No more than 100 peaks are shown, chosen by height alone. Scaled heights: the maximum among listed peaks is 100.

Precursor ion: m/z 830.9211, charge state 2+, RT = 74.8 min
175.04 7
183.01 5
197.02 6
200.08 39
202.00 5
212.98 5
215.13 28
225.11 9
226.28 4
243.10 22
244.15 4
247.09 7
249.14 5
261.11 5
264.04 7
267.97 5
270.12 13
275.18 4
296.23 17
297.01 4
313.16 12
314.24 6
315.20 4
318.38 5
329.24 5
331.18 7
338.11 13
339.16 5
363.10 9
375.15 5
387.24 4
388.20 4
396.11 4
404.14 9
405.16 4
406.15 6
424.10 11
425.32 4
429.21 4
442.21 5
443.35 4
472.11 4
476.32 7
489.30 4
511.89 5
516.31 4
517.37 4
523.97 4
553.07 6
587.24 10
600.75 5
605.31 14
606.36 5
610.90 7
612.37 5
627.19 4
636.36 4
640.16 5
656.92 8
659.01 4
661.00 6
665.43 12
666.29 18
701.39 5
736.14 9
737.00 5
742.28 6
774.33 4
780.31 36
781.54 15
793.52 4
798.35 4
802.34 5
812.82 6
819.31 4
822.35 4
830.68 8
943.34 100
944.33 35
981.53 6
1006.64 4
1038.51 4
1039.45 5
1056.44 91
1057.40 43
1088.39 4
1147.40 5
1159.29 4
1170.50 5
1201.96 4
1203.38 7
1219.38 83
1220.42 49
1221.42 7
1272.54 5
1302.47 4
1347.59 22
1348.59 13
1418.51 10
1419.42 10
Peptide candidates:
- EIAQYLYNNTIYR: 0.99
Mods: none
Elemental formula: C76H113N19O23
Monoisotopic mass: 1659.8257 Da
Mass error: +1.2 ppm
Share of listed intensity explained: 61%
Cleavages seen: 9 of 12
Species: Filifactor alocis
Precursor neutral mass: 1659.828 Da
Peaks accounted for: 175.04 [y1], 215.13 [a2], 225.11 [b2-18], 243.10 [b2], 296.23 [b3-18], 338.11 [y2], 424.10 [b4-18], 442.21 [b4], 472.11 [y7^2], 587.24 [b5-18], 605.31 [b5], 606.36 [b5 isotope], 665.43 [y10-18^2], 666.29 [y5], 780.31 [y6], 943.34 [y7], 944.33 [y7 isotope], 1038.51 [y8-18], 1039.45 [y8-17], 1056.44 [y8], 1057.40 [y8 isotope], 1219.38 [y9], 1220.42 [y9 isotope], 1347.59 [y10], 1348.59 [y10 isotope], 1418.51 [y11], 1419.42 [y11 isotope]

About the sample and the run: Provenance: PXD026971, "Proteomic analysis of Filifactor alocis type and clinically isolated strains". Taxonomy: Filifactor alocis. The sample was digested using trypsin. The fragmentation method was HCD, and the measurements were made on Orbitrap Fusion. Low-resolution MS/MS; allow 0.5 m/z on fragment masses.